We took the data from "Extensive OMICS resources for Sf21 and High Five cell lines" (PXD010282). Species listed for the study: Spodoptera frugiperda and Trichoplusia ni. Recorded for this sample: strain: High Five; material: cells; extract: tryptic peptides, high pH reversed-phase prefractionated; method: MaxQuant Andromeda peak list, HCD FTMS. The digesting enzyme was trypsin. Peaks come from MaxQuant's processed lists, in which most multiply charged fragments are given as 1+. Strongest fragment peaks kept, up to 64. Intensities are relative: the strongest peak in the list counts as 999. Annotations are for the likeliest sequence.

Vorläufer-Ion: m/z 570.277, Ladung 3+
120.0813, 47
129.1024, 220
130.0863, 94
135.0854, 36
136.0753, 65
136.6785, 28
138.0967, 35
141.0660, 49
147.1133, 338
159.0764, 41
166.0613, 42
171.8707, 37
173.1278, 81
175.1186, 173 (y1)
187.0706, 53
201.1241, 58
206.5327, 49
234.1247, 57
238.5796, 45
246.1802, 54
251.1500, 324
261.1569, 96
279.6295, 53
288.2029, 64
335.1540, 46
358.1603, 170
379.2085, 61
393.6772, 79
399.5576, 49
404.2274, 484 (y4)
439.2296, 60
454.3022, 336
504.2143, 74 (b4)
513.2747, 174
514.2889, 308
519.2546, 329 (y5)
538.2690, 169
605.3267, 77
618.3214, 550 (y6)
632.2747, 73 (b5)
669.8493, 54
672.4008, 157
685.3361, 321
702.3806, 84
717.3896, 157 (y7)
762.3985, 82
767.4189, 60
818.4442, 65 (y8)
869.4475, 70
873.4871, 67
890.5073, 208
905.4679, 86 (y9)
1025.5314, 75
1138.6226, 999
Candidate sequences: {"M(+15.99)ENLQTASTVVDASAR": 0.99}
Modified residues: oxidation on M1
Elemental formula: C68H117N21O28S
Monoisotopic mass: 1707.8098 Da
Matched intensity: 26%
Bond coverage: 9 of 15
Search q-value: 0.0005
Protein's organism: Trichoplusia ni
Residues whose order the peaks leave open: M1-L4, T6-A7, A13-A15